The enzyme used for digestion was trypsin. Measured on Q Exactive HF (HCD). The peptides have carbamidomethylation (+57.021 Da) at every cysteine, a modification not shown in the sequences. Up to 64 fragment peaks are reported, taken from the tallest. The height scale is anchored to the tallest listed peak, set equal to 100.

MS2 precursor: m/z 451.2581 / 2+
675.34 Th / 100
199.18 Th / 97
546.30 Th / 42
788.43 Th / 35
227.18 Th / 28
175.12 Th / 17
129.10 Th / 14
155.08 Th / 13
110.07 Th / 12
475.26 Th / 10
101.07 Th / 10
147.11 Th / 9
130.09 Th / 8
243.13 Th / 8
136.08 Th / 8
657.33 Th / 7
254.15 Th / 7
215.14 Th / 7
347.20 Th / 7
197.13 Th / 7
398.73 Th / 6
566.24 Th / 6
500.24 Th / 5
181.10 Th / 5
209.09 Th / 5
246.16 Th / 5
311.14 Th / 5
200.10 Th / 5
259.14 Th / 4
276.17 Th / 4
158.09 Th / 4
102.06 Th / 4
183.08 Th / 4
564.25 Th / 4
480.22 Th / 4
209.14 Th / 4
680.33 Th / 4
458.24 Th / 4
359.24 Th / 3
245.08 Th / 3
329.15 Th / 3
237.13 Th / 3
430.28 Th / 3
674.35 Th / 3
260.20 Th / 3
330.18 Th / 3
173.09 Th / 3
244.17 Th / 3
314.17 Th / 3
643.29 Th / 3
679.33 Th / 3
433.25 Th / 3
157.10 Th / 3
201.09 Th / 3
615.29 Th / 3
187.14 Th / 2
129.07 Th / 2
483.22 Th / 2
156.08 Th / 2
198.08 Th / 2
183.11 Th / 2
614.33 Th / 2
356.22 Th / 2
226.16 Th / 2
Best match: ILEAQATR
Confidence: firm
Calculated monoisotopic mass: 900.5029 Da
Explained intensity: 73%
Marked peaks: 175.12 (y1 +R), 276.17 (y2 +T), 347.20 (y3 +A), 475.26 (y4 +Q), 546.30 (y5 +A), 675.34 (y6 +E), 788.43 (y7 +L), 227.18 (b2 +IL), 356.22 (b3 +E), 158.09 (y1-NH3), 259.14 (y2-NH3), 330.18 (y3-NH3), 458.24 (y4-NH3), 657.33 (y6-H2O), 199.18 (a2), 155.08 (AT-H2O internal), 173.09 (AT internal), 183.08 (EA-H2O internal), 200.10 (AQ internal), 201.09 (EA internal), 215.14 (LE-CO internal), 243.13 (LE internal), 311.14 (EAQ-H2O internal), 314.17 (LEA internal), 329.15 (EAQ internal), 101.07 (imm. Q), 102.06 (imm. E)